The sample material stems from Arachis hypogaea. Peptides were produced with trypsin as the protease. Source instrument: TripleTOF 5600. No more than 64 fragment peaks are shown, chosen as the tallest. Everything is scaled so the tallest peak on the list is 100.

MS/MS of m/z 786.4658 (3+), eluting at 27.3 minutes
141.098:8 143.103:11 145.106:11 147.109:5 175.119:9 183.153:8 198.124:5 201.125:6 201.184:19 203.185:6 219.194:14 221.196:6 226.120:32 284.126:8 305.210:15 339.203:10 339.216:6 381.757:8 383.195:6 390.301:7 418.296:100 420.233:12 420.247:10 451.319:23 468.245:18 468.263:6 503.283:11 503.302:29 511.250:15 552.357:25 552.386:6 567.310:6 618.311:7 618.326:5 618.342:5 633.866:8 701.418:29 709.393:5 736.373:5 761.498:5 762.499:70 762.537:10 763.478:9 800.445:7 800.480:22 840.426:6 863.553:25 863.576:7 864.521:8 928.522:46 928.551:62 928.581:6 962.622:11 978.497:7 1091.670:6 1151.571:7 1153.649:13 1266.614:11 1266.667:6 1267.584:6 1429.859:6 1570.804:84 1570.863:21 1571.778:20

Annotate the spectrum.
int(QP-CO) at 198.124, int(VT) at 201.125, int(QP) at 226.120, int(PGE) at 284.126, int(PQL) at 339.203, y4++ at 381.757, int(PGEV) at 383.195, a1 at 390.301, b1 at 418.296, y1 at 451.319, int(PQLE) at 468.245, int(PGEVQ) at 511.250, y2 at 552.357, b4 at 701.418, y4 at 762.499, b5 at 800.480, y5 at 863.553, b6 at 928.551, y6 at 962.622, y7 at 1091.670, b8 at 1153.649, y10 at 1429.859

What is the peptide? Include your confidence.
{"[iTRAQ8plex]-LPGEVQPQLEVTPITK[iTRAQ8plex]": "99%"}

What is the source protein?
Enhancer of mRNA-decapping protein 4 WD40 repeat region domain-containing protein (Ahy_B04g069650, A0A444ZD55), residues 270 to 285; it is shared, with other genes numbering 1.

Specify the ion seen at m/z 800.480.
Peak at m/z 800.480, assigned b5: the first 5 residues (LPGEV), charge 1+.